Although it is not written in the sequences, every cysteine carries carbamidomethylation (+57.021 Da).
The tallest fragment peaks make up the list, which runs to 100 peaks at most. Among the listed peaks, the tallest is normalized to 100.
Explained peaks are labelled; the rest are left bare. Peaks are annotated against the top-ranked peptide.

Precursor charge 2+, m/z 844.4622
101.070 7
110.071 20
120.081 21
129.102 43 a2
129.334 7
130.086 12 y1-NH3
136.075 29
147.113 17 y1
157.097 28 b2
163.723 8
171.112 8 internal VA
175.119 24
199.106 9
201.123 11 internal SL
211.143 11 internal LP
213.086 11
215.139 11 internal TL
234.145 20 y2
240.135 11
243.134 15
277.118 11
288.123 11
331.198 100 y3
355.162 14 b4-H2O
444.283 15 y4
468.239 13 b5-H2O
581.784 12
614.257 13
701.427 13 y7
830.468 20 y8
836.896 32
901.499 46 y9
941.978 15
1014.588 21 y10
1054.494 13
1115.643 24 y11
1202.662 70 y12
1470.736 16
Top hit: GVESLSTLAESVALPSK [confident, 99%]
Modified residues: none | Chemical formula: C73H126N18O27 | Error: +3.5 ppm | Matched intensity: 64% | Bonds covered: 11 of 16 | Source protein: Uncharacterized protein (TGME49_320160, S8GSI0) | Organism: Toxoplasma gondii | Precursor neutral mass: 1686.910 Da | Stretches of unproven order: G1-V2, E3-L5, S11-A13

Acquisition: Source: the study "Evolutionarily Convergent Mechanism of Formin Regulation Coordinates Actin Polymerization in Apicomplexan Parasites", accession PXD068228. The sample comes from Toxoplasma gondii ME49. Conditions of this sample: strain: ME49; extract: in-gel tryptic digest. Proteins were digested with trypsin. What were the spectra measured on? Orbitrap Eclipse.